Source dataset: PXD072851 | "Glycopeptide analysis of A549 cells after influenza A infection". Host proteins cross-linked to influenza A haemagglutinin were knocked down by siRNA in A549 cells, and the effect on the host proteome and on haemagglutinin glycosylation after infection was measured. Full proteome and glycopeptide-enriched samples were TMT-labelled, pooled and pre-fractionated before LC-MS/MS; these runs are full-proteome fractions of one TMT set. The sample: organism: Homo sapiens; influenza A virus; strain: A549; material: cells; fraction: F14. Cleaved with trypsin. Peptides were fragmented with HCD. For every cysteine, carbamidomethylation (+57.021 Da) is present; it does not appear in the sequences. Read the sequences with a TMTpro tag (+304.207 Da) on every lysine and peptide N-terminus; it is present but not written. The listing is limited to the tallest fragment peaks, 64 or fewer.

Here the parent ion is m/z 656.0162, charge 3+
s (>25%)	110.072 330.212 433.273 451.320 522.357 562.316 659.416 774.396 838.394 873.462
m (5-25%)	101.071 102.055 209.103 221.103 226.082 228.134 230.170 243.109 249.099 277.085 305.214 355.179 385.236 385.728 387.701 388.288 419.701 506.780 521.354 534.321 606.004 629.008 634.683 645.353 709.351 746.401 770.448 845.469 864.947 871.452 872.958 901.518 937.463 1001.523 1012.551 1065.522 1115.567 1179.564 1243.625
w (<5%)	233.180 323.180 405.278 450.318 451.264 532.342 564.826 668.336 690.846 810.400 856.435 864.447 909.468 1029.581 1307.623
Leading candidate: QEM[Oxidation]EVQNQHAK (high)
Modified residues: oxidation on M3
Elemental formula: C70[13C]14H138N20[15N]4O27S
Monoisotopic mass: 1965.0235 Da
Matched intensity: 81%
Bonds covered: 10 of 10
Protein match: Nibrin (NBN, O60934)
Location: 725-735
Organism: Homo sapiens
Measured neutral mass: 1965.027 Da
Residues whose order the peaks leave open: none
Matched peaks: {"101.07": "immonium Q", "102.06": "immonium E", "110.07": "immonium H", "209.10": "internal HA", "228.13": "internal VQ", "243.11": "internal QN", "277.09": "internal EM[Oxidation]", "305.21": "tag ion", "330.21": "y3^2", "385.73": "y4-17^2", "405.28": "a1", "433.27": "b1", "451.26": "y5^2", "451.32": "y1", "506.78": "y6-17^2", "522.36": "y2", "534.32": "a2", "562.32": "b2", "564.83": "y7^2", "634.68": "p-64^3", "645.35": "b3-64", "659.42": "y3", "709.35": "b3", "770.45": "y4-17", "774.40": "b4-64", "810.40": "a4", "838.39": "b4", "873.46": "b5-64", "901.52": "y5", "909.47": "a5", "937.46": "b5", "1001.52": "b6-64", "1012.55": "y6-17", "1029.58": "y6", "1065.52": "b6", "1115.57": "b7-64", "1179.56": "b7", "1243.63": "b8-64", "1307.62": "b8"}